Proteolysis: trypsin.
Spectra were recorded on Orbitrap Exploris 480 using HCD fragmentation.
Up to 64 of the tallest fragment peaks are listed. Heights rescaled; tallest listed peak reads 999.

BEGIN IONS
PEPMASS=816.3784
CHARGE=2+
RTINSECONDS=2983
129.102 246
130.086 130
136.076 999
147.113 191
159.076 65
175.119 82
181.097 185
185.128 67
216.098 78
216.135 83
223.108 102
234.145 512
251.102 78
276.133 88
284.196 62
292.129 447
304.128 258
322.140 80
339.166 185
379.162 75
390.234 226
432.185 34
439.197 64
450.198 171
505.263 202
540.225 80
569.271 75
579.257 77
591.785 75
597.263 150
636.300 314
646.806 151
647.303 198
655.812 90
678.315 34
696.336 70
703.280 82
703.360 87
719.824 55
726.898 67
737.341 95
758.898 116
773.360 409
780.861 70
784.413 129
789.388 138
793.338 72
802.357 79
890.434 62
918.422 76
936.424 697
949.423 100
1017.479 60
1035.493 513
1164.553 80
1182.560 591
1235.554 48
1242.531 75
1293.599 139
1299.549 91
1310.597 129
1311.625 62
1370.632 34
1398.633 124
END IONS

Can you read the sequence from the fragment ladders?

The precursor, m/z 816.3784 with charge state 2+, has neutral mass 1630.742 Da.

y ions in order from the C-terminus, measured from water plus a proton (19.018):
y1 147.113: +128.095 = K
y2 234.145: +87.032 = S
y? 390.234: +156.089 = a gap consistent with R, or G + V
y? 505.263: +115.029 = D
y? 636.300: +131.037 = M
y? 773.360: +137.060 = H
y? 936.424: +163.064 = Y
y? 1035.493: +99.069 = V
y? 1182.560: +147.067 = F
Subtract the last y ion from the whole peptide (MH+): 449.19 = residues left unassigned

We read the b series from the N-terminus, starting from a proton (1.007):
b2 159.076: +158.069 = a gap consistent with A + S, or G + T
b3 322.140: +163.064 = Y
b4 450.198: +128.058 = Q
b5 597.263: +147.065 = F
b6 696.336: +99.073 = V
b? 1242.531: +546.195 = residues left unassigned
b? 1299.549: +57.018 = G
MH+ minus water minus the last b ion: 314.19 = a gap consistent with K + W

b 1299.549 plus y 234.145 differs from the neutral mass plus two protons by 99.06 = V

Putting the steps together: {158.069}YQFVYHMDGVSK. This is not a full sequence.

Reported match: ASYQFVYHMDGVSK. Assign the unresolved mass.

Gap 158.069 -> AS (158.069)
The whole peptide comes to 1630.745 Da, against 1630.742 measured.

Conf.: almost certain
Fragment assignments: 136.076 imm. Y; 936.424 y8; 1182.560 y10; 1035.493 y9; 234.145 y2; 292.129 int YQ; 773.360 y7; 636.300 y6; 304.128 b3-H2O; 129.102 y1-H2O; 390.234 y4; 505.263 y5; 647.303 y11-NH3²⁺; 147.113 y1; 450.198 b4; 646.806 y11-H2O²⁺; 597.263 b5; 1293.599 y11-NH3; 130.086 y1-NH3; 223.108 int SY-CO; 737.341 y12²⁺; 1299.549 b11; 655.812 y11²⁺; 276.133 int QF; 216.135 y2-H2O; 322.140 b3; 1164.553 y10-H2O; 251.102 int SY; 579.257 b5-H2O; 918.422 y8-H2O; 1242.531 b10; 569.271 a5; 591.785 y10²⁺; 379.162 int SYQ; 696.336 b6; 780.861 y13²⁺; 159.076 b2; 439.197 int YQF; 1017.479 y9-H2O; 432.185 b4-H2O
Another precursor seems to contribute: ALVITDETPPAGYER/2 at m/z 816.42, with 175.119 y1; 185.128 b2; 284.196 b3; 789.388 y7; 890.434 y8; 1235.554 y11